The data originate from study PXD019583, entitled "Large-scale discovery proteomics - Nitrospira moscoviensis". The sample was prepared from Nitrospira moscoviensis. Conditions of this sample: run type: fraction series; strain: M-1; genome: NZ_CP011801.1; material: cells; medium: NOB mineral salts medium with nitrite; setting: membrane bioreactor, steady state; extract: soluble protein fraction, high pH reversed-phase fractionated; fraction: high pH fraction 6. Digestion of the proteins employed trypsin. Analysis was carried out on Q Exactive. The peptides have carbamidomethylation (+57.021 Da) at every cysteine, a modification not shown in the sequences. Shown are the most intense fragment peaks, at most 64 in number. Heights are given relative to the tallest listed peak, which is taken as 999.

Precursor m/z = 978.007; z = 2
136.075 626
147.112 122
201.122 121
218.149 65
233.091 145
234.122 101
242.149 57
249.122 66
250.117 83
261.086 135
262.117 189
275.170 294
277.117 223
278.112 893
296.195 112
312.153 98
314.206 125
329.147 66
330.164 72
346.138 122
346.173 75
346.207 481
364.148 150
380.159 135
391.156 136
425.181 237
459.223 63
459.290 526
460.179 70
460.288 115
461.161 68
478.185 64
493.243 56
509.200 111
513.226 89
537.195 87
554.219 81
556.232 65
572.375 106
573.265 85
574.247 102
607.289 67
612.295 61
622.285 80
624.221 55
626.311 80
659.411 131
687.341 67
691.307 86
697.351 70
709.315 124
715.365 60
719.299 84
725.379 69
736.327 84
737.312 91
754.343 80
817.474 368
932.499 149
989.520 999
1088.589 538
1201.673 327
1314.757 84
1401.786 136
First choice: YNFESLLVGDGTSILAGAK
Estimated confidence: almost certain
Mods: none
Elemental formula: C88H139N21O29
Calculated mass: 1954.0048 Da
Explained intensity: 79%
Cleavages seen: 16 of 18
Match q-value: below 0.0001
Species: Nitrospira moscoviensis
Order not fixed by the main ion series: Y1-N2, G11-T12
Fragment matches: y1 147.11, y2 218.15, y3 275.17, y4 346.21, y5 459.29, y6 572.38, y7 659.41, y9 817.47, y10 932.50, y11 989.52, y12 1088.59, y13 1201.67, y14 1314.76, y15 1401.79, b2 278.11, b3 425.18, b4 554.22, b6 754.34, y2-17 201.12, b2-17 261.09, b4-17 537.20, b5-17 624.22, b6-18 736.33, b6-17 737.31, a2 250.12, NF-28 internal 234.12, LAG internal 242.15, FE-28 internal 249.12, NF internal 262.12, FE internal 277.12, SLL-18 internal 296.20, ESL-18 internal 312.15, SLL internal 314.21, ESL internal 330.16, FES-18 internal 346.14, FES internal 364.15, NFE internal 391.16, imm Y 136.08